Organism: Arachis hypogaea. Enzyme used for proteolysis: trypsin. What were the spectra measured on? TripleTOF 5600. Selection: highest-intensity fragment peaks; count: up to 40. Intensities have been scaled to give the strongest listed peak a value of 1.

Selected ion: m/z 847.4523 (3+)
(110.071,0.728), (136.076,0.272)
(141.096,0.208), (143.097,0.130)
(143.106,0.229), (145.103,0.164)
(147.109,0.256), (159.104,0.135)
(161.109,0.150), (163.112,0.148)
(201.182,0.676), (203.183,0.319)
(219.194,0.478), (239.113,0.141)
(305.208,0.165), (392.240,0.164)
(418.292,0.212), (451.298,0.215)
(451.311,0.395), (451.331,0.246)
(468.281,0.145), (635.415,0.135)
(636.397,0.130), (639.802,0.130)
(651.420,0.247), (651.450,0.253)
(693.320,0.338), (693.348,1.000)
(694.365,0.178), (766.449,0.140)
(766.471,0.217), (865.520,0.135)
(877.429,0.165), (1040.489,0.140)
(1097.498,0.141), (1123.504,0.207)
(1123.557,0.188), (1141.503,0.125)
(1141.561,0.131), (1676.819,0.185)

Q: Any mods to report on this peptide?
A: Yes. Reportable: an iTRAQ 8-plex tag on the N-terminus and an iTRAQ 8-plex tag on K17.

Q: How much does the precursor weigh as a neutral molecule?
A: In daltons, 2539.335, from (m/z − 1.00728) × 3.

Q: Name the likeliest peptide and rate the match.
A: {"[iTRAQ8plex]-SWDPSYTHIGIDVNSIK[iTRAQ8plex]": "99%"}

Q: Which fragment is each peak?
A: imm. H (110.071) | imm. Y (136.076) | tag ion (305.208) | b1 (392.240) | y1 (451.311) | b8^2+ (639.802) | y3 (651.420) | b3 (693.348) | b5 (877.429) | b6 (1040.489) | b7 (1141.561) | b12 (1676.819)

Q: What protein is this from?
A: Legume lectin domain-containing protein (Ahy_A09g041451, A0A445BCT0), residues 161 to 177.

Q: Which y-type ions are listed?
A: y1 and y3.

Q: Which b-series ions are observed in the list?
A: b1, b3, b5, b6, b7, b8 and b12.

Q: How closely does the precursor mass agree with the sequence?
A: Calculated m/z 847.4583 implies an error of -7.1 ppm.